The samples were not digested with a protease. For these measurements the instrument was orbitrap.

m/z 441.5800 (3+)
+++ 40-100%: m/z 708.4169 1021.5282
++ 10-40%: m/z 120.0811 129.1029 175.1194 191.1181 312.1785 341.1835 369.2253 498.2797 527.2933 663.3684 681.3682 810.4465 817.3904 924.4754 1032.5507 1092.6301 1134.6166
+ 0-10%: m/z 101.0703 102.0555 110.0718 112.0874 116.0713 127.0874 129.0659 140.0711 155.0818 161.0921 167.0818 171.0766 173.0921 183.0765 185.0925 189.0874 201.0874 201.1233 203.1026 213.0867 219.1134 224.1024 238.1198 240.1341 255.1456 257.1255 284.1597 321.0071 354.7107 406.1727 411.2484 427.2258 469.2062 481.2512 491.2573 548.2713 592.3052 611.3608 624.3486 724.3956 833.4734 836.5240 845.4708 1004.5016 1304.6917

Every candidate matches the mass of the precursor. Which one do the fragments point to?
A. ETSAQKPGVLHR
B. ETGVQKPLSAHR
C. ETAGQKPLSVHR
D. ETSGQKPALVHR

Choose C, ETAGQKPLSVHR.

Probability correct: 0.99
Interpreted peaks: 708.42 -> y6, 175.12 -> y1, 498.28 -> y4, 1092.63 -> y10, 312.18 -> y2, 611.36 -> y5, 411.25 -> y3, 101.07 -> Imm-Q, 213.09 -> b2-H2O, 354.71 -> y6++, 102.06 -> a1, 110.07 -> Imm-H, 257.13 -> internal-AGQ, 203.10 -> a2, 481.25 -> y4-NH3, 469.21 -> b5-H2O, 112.09 -> Imm-R-NH3